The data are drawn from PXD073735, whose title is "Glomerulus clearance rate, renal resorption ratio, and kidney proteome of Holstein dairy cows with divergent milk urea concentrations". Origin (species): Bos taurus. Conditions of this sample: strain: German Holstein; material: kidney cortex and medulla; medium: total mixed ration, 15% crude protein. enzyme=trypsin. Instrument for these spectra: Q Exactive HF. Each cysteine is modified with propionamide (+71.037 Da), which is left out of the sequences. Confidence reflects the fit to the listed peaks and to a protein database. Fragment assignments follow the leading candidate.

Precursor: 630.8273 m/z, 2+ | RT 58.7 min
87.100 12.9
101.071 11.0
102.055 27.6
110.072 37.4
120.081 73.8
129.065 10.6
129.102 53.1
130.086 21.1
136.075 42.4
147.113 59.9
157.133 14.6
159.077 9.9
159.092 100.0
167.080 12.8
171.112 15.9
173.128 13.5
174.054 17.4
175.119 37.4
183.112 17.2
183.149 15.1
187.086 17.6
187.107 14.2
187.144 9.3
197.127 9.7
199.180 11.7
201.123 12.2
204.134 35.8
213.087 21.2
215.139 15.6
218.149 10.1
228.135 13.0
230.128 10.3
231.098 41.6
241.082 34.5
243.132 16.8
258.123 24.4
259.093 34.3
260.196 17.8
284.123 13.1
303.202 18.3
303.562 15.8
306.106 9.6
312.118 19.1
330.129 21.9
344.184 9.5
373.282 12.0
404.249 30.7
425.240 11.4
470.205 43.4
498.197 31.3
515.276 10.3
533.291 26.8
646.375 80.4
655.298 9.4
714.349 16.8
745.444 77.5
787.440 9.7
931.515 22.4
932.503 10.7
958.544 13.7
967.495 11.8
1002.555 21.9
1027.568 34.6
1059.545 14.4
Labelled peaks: {"147.113": "y1+", "204.134": "y2+", "303.202": "y3+", "404.249": "y4+", "533.291": "y5+", "646.375": "y6+", "745.444": "y7+", "931.515": "y8+", "1002.555": "y9+", "259.093": "b2+", "330.129": "b3+", "129.102": "y1-H2O+", "130.086": "y1-NH3+", "187.107": "y2-NH3+", "515.276": "y5-H2O+", "241.082": "b2-H2O+", "312.118": "b3-H2O+", "498.197": "b4-H2O+", "102.055": "a1+", "231.098": "a2+", "173.128": "int(TV-CO)", "183.112": "int(TV-H2O)", "201.123": "int(TV)", "215.139": "int(LE-CO)", "230.128": "int(AW-CO)", "243.132": "int(LE)", "258.123": "int(AW)", "159.092": "immonium W"}
Candidates, best first:
#1 EEAWVLETVGK | 99%
Molecular formula: C57H89N13O19
Calculated mass: 1259.6398 Da
Mass error: +0.2 ppm
Share of listed intensity explained: 58%
Bonds covered: 9 of 10
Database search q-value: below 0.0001
Protein: Secernin-1 (SCRN1, P83939)
Position in protein: 163-173
Neutral mass: 1259.640 Da
Residues the ladder does not order: none